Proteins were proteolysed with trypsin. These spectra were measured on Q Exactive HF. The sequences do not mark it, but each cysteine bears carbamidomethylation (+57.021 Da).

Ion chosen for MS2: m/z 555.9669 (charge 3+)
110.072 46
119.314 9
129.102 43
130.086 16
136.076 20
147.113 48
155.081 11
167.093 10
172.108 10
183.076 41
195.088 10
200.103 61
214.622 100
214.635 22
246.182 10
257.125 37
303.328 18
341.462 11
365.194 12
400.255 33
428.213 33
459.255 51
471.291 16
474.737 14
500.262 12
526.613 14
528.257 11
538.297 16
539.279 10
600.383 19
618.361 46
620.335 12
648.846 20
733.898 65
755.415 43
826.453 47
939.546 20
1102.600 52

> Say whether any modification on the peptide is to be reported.
Nope.

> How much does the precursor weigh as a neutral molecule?
The m/z less the proton mass (1.00728), all multiplied by 3, is 1664.879 Da.

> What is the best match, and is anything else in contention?
AQGLGHYIAHFAGPVK
Assignment confidence: 99%
Could also be: none found

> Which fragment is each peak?
110.072 imm(H), 129.102 y1-H2O, 130.086 y1-NH3, 136.076 imm(Y), 147.113 y1, 155.081 internal GP, 167.093 internal GH-CO, 172.108 a2, 183.076 b2-NH3, 195.088 internal GH, 200.103 b2, 246.182 y2, 257.125 b3, 365.194 internal GLGH, 400.255 y4, 471.291 y5, 618.361 y6, 620.335 y11²⁺, 648.846 y12²⁺, 733.898 y14²⁺, 755.415 y7, 826.453 y8, 939.546 y9, 1102.600 y10

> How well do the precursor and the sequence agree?
Against the calculated m/z of 555.9668, the error is +0.1 ppm.

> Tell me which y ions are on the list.
y1, y2, y4, y5, y6, y7, y8, y9, y10, y11, y12 and y14.

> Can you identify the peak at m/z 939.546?
The peak at m/z 939.546 belongs to y9, i.e. the last 9 residues (IAHFAGPVK), charge 1+.

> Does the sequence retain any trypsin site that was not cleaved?
There are none.